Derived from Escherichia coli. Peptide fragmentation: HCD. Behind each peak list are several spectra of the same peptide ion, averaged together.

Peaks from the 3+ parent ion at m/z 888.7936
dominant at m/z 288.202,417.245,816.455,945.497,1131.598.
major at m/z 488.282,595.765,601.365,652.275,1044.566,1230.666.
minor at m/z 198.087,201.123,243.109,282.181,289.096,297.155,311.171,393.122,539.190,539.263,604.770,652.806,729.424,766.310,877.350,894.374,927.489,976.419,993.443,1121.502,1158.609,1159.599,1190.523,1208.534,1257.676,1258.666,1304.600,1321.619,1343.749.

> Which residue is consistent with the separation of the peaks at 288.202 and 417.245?
The separation is 129.043, consistent with glutamate (E) at residue mass 129.043.

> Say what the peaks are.
288.202 -> y2 +IR | 417.245 -> y3 +E | 488.282 -> y4 +A | 601.365 -> y5 +L | 729.424 -> y6 +Q | 816.455 -> y7 +S | 945.497 -> y8 +E | 1044.566 -> y9 +V | 1131.598 -> y10 +S | 1230.666 -> y11 +V | 1343.749 -> y12 +I | 539.190 -> b4 | 652.275 -> b5 +L | 766.310 -> b6 +N | 894.374 -> b7 +Q | 993.443 -> b8 +V | 1121.502 -> b9 +Q | 1208.534 -> b10 +S | 1321.619 -> b11 +L | 927.489 -> y8-H2O | 393.122 -> b3-H2O | 877.350 -> b7-NH3 | 976.419 -> b8-NH3 | 1190.523 -> b10-H2O | 1304.600 -> b11-NH3 | 201.123 -> internal SL | 243.109 -> internal NQ | 289.096 -> internal C(cam)Q

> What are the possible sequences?
YSC(cam)QLNQVQSLIVSVESQLAEIR [secure, 99%]

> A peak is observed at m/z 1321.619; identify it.
Ion b11 is the peak at m/z 1321.619: the first 11 residues (YSCQLNQVQSL), charge 1+.

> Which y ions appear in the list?
y2, y3, y4, y5, y6, y7, y8, y9, y10, y11 and y12.